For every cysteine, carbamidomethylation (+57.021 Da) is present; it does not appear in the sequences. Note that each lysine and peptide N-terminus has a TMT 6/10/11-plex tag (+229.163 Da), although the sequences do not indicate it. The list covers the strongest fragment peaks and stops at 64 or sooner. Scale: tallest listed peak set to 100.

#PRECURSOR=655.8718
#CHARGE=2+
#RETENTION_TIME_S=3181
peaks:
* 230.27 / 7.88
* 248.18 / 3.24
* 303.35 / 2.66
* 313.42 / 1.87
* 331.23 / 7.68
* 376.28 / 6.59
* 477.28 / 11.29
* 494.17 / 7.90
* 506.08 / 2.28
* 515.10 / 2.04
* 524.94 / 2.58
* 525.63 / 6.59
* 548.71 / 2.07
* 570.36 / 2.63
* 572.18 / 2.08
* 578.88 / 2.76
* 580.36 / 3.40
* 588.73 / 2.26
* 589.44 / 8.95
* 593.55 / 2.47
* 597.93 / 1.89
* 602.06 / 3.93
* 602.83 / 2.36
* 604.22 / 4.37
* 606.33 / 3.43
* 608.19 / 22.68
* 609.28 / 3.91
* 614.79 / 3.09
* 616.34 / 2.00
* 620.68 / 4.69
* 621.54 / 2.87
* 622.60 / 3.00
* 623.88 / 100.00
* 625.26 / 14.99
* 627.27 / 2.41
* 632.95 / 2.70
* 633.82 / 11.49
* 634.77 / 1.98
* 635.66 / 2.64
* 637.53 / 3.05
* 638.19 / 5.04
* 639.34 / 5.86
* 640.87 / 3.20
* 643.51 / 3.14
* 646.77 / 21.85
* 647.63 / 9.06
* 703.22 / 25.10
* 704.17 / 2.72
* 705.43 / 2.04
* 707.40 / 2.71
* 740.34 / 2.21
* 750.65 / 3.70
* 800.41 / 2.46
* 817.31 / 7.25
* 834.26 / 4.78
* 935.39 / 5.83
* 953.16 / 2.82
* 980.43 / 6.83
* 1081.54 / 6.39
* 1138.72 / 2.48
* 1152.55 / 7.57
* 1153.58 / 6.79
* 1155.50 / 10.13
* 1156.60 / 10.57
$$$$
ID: TYNPETK (confidence 0.99)
Mods: only the fixed ones | Chemical formula: C53[13C]8H97N11[15N]2O18 | Calculated monoisotopic mass: 1309.7284 Da | Error: +0.5 ppm | Intensity explained: 33% | Protein match: Amino acid transporter (PAPYR_111, A0ABQ8UUV7) | Protein positions: 402-408 | Order not shown by the fragments: none
What each peak is:
ion	m/z
b(1)	331.23
y(1)	376.28
y(2)	477.28
b(2)	494.17
a(3)	580.36
y(3)-NH3	589.44
y(3)	606.33
b(3)	608.19
b(3) iso1	609.28
precursor-H2O++	646.77
y(4)	703.22
y(4) iso1	704.17
b(4)	705.43
y(5)-NH3	800.41
b(5)	834.26
b(6)	935.39
y(6)	980.43

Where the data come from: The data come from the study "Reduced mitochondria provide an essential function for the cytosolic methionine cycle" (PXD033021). The analysed material came from Paratrimastix pyriformis. Sample conditions: material: cells; tmt channels: differential centrifugation subcellular fractions (LOPIT). The digestion used trypsin. Setup: Orbitrap Fusion, CID. Fragment m/z values are accurate only to about 0.5.